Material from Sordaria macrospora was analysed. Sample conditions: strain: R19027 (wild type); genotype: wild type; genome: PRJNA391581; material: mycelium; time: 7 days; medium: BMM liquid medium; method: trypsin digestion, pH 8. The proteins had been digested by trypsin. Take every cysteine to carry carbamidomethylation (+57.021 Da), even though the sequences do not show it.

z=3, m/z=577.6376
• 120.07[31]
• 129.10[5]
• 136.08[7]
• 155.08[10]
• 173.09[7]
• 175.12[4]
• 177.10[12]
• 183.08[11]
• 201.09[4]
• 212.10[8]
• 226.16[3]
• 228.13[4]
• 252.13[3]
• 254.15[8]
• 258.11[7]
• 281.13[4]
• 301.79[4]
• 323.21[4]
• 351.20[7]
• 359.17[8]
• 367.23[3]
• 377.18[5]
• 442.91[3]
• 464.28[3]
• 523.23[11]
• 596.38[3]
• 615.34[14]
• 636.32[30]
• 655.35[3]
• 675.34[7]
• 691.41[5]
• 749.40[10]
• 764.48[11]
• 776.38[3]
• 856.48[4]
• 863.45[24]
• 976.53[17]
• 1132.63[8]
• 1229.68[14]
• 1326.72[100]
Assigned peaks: 175.12 [y1], 523.23 [y5], 636.32 [y6], 749.40 [y7], 863.45 [y8], 976.53 [y9], 1132.63 [y11], 1229.68 [y12], 615.34 [y12 2+], 1326.72 [y13], 201.09 [b2], 258.11 [b3], 655.35 [y13-NH3 2+], 183.08 [b2-H2O], 173.09 [a2], 155.08 [internal PG], 228.13 [internal IN], 252.13 [internal PPG], 254.15 [internal PGV], 351.20 [internal PPGV], 367.23 [internal PGVI], 464.28 [internal PPGVI]
Top hit: EAGFPPGVINIIN[Ammonia-loss]GHGR
Assignment confidence: 70%
Other possibilities: none in contention